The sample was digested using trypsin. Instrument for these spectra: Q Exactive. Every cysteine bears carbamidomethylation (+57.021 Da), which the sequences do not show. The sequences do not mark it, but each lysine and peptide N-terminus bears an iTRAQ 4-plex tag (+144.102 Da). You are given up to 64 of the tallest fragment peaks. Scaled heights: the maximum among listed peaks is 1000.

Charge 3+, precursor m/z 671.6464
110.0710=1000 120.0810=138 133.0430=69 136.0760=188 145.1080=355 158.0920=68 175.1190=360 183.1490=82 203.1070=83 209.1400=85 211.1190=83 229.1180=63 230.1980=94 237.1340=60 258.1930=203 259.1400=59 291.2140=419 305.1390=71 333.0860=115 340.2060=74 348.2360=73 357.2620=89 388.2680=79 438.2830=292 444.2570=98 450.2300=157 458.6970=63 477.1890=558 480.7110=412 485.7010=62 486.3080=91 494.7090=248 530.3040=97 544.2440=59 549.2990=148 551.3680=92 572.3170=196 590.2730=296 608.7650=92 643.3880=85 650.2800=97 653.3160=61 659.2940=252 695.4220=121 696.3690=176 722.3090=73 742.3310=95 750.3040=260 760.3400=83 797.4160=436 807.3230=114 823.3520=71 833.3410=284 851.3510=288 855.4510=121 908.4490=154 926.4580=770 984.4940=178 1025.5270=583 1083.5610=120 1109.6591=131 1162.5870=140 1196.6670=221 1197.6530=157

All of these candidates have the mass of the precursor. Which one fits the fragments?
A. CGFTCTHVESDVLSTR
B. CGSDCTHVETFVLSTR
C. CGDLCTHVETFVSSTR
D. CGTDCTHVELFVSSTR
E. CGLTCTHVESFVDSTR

Answer: C

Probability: 0.99
Peak identities: 110.0710 = Imm-H, 120.0810 = Imm-F, 133.0430 = Imm-C(cam), 145.1080 = tag ion, 158.0920 = y1-NH3, 175.1190 = y1, 209.1400 = internal HV-CO, 229.1180 = internal DL, 237.1340 = internal HV, 259.1400 = y2-NH3, 305.1390 = b1, 450.2300 = y4, 477.1890 = b3, 485.7010 = b7-H2O++, 494.7090 = b7++, 544.2440 = b8++, 549.2990 = y5, 590.2730 = b4, 608.7650 = b9++, 650.2800 = b10-H2O++, 659.2940 = b10++, 696.3690 = y6, 722.3090 = a5, 750.3040 = b5, 797.4160 = y7, 823.3520 = a6, 833.3410 = b6-H2O, 851.3510 = b6, 908.4490 = y8-H2O, 926.4580 = y8, 1025.5270 = y9, 1162.5870 = y10